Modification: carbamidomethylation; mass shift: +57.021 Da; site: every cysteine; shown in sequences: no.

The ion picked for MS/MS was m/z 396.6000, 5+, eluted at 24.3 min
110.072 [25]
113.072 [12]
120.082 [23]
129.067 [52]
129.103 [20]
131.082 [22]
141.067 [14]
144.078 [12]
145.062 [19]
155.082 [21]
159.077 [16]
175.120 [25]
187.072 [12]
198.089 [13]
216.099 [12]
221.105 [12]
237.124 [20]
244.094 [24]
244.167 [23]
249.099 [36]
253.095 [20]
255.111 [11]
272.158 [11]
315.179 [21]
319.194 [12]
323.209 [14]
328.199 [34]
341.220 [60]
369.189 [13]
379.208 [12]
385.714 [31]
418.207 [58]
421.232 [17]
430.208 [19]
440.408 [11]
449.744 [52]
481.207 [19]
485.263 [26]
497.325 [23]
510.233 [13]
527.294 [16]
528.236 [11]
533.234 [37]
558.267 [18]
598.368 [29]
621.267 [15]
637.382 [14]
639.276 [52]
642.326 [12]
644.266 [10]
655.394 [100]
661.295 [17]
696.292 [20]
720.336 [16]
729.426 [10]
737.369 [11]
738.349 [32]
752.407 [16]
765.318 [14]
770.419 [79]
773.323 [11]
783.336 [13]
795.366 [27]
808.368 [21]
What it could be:
- GTDHVEVGSQAGADGTRPPK (confident, 99%)
PTMs: none | Chemical formula: C81H131N27O31 | Calculated mass: 1977.9504 Da | Precursor error: +6.7 ppm | Share of listed intensity explained: 67% | Protein's organism: Homo sapiens | Precursor neutral mass: 1977.964 Da | Residues the ladder does not order: G1-T2, D3-V5, S9-Q10, P19-K20
Explained peaks:
- 110.072: Imm-H
- 129.067: int(AG)
- 129.103: y1-H2O
- 131.082: a2
- 141.067: b2-H2O
- 145.062: int(GS)
- 159.077: b2
- 187.072: int(AD)
- 198.089: int(SQ-H2O)
- 216.099: int(SQ)
- 244.094: int(GAD)
- 244.167: y2
- 253.095: int(DH)
- 315.179: int(GTR)
- 319.194: y6-H2O(2+)
- 323.209: y3-H2O
- 328.199: y6(2+)
- 341.220: y3
- 385.714: y7(2+)
- 421.232: y8(2+)
- 430.208: int(DGTR)
- 449.744: y9(2+)
- 481.207: int(DHVE)
- 485.263: y10(2+)
- 497.325: y4
- 510.233: b5
- 598.368: y5
- 621.267: b6-H2O
- 637.382: y6-H2O
- 639.276: b6
- 655.394: y6
- 720.336: b7-H2O
- 738.349: b7
- 752.407: y7-H2O
- 770.419: y7
- 795.366: b8

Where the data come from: This sample is of Homo sapiens origin. Tandem mass spectra were obtained by HCD.